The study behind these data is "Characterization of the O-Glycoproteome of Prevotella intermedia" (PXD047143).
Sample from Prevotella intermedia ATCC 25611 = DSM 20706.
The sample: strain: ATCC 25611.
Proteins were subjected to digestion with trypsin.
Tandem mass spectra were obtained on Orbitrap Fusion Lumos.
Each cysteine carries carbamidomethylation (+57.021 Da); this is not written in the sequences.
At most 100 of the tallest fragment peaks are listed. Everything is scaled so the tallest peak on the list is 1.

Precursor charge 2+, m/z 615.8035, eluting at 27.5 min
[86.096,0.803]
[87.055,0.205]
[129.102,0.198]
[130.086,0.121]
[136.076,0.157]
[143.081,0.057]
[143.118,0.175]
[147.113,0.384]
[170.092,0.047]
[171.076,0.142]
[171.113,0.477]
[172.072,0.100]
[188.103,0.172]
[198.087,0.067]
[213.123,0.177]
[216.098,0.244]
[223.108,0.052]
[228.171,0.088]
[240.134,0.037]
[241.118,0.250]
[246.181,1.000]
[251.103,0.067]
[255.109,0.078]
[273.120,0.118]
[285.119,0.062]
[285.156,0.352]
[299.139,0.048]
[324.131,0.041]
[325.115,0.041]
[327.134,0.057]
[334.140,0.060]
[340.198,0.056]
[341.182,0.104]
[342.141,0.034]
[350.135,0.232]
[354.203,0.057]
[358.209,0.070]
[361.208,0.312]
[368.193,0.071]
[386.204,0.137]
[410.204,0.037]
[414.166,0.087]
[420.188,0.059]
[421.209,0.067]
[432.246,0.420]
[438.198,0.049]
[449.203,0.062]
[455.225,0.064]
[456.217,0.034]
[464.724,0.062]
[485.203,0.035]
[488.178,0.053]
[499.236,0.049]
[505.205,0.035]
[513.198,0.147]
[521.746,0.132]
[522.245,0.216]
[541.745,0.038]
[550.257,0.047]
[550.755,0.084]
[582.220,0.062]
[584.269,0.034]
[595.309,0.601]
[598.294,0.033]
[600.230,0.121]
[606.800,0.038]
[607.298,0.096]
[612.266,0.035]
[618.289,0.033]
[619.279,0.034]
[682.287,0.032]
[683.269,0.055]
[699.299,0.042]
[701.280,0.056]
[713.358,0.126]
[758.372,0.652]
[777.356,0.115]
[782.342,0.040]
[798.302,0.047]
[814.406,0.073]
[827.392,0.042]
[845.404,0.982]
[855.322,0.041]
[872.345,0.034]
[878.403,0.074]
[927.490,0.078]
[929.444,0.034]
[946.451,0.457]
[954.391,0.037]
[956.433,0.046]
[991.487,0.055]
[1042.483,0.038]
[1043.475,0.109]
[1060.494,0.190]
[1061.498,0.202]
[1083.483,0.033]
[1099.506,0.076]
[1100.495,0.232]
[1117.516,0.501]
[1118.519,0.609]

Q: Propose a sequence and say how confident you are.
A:
* LGNTSYYADVK (99%)

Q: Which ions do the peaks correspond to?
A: 147.11 (y1), 246.18 (y2), 361.21 (y3), 432.25 (y4), 595.31 (y5), 758.37 (y6), 845.40 (y7), 946.45 (y8), 1060.49 (y9), 1117.52 (y10), 171.11 (b2), 285.16 (b3), 386.20 (b4), 129.10 (y1-H2O), 130.09 (y1-NH3), 228.17 (y2-H2O), 827.39 (y7-H2O), 464.72 (y8-H2O 2+), 1042.48 (y9-H2O), 1043.48 (y9-NH3), 521.75 (y9-H2O 2+), 1099.51 (y10-H2O), 1100.50 (y10-NH3), 550.26 (y10-H2O 2+), 368.19 (b4-H2O), 455.23 (b5-H2O), 618.29 (b6-H2O), 619.28 (b6-NH3), 782.34 (b7-NH3), 143.12 (a2), 358.21 (a4), 606.80 (p-H2O 2+), 172.07 (internal-GN), 188.10 (internal-NT-CO), 198.09 (internal-NT-H2O), 216.10 (internal-NT), 223.11 (internal-SY-CO), 251.10 (internal-SY), 255.11 (internal-GNT-H2O), 273.12 (internal-GNT), 299.14 (internal-YY-CO), 327.13 (internal-YY), 350.14 (internal-YAD), 414.17 (internal-SYY), 449.20 (internal-YADV), 485.20 (internal-SYYA), 513.20 (internal-YYAD), 86.10 (imm. L/I), 87.06 (imm. N), 136.08 (imm. Y), 1061.50 (y9 iso1), 1118.52 (y10 iso1)